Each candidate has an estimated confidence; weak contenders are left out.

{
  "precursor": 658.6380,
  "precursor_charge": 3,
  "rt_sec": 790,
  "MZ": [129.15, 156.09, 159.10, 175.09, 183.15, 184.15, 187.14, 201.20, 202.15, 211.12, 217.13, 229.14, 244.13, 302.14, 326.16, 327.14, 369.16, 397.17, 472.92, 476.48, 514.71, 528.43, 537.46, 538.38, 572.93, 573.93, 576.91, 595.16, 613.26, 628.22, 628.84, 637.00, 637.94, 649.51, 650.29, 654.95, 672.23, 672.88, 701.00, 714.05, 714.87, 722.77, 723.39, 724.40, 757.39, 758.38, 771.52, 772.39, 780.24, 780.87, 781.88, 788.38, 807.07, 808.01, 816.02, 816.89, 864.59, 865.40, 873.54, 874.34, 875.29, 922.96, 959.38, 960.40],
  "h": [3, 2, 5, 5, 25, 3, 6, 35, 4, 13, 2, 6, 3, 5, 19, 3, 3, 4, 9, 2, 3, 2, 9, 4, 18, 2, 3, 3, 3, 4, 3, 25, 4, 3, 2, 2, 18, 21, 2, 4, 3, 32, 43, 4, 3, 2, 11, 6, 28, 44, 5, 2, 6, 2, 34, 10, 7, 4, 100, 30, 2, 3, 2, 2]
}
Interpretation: EVDADTAQAEREPQQMR, 99%
PTMs: none
Molecular formula: C78H128N26O32S
Monoisotopic mass: 1972.8909 Da
Precursor mass error: +0.7 ppm
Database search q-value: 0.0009
Neutral mass: 1972.892 Da
Assignments: 175.09 -> y1, 788.38 -> y6, 472.92 -> y7(2+), 537.46 -> y8(2+), 572.93 -> y9(2+), 637.00 -> y10(2+), 672.23 -> y11(2+), 722.77 -> y12(2+), 780.24 -> y13(2+), 816.02 -> y14(2+), 873.54 -> y15(2+), 922.96 -> y16(2+), 229.14 -> b2, 211.12 -> b2-18, 326.16 -> b3-18, 397.17 -> b4-18, 613.26 -> b6-18, 201.20 -> a2

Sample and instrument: Species in the dataset: Drosophila melanogaster and Homo sapiens. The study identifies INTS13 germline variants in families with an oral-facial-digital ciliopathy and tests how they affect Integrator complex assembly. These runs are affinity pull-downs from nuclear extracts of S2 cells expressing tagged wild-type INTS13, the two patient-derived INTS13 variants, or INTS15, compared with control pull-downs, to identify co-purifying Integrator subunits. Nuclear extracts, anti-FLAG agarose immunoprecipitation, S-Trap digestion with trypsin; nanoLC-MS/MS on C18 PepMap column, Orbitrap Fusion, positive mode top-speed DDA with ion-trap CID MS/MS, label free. The sample: strain: S2. Proteolysis was carried out with trypsin. Instrument of acquisition: Orbitrap Fusion. Fragments were measured at unit resolution, so match them within 0.5 m/z.